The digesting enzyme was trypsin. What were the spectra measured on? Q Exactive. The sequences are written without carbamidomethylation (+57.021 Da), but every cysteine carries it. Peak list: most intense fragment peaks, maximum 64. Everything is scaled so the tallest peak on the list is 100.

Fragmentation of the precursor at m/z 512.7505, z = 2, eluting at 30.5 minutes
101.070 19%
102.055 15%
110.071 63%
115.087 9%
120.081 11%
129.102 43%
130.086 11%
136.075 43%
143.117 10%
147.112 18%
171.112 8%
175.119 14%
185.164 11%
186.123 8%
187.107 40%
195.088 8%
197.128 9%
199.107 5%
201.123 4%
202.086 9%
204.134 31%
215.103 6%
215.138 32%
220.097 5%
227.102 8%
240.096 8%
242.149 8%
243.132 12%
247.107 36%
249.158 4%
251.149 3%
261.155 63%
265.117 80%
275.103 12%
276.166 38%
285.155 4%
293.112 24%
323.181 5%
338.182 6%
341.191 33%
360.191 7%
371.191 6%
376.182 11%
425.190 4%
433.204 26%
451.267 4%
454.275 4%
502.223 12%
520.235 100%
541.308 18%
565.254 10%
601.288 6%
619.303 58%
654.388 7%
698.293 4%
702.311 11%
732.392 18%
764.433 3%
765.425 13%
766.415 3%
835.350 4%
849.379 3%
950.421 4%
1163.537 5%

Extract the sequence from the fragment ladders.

For the precursor at m/z 512.7505 in charge state 2+, the neutral mass is 1023.486 Da.

With water plus a proton (19.018) as the starting point, the y ladder from the C-terminus reads:
y1 147.112: +128.094 = K
y2 204.134: +57.022 = G
y3 261.155: +57.021 = G
y4 376.182: +115.027 = D
y5 433.204: +57.022 = G
y6 520.235: +87.031 = S
y7 619.303: +99.068 = V
y8 732.392: +113.089 = L/I
Subtract the last y ion from the whole peptide (MH+): 292.10 = possibly E + Y

Reading, N- to C-terminus: {292.10}LVSGDGGK (unresolved stretches are given as masses). Read L as L or I.

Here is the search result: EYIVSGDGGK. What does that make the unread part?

EY accounts for the 292.10 gap (calc. 292.106).
Peptide mass: 1023.487 Da (calculated).

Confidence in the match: confident, 99%
Assigned peaks: 102.055 a1, 129.102 y1-H2O, 130.086 y1-NH3, 136.075 imm. Y, 147.112 y1, 186.123 y2-H2O, 187.107 y2-NH3, 204.134 y2, 261.155 y3, 265.117 a2, 275.103 b2-H2O, 293.112 b2, 376.182 y4, 433.204 y5, 502.223 y6-H2O, 520.235 y6, 601.288 y7-H2O, 619.303 y7, 732.392 y8
Probable second peptide in the scan: LEQLSIHGK, 2+, precursor 512.79. Ions: 243.132 b2, 341.191 y3, 371.191 b3, 454.275 y4, 541.308 y5, 654.388 y6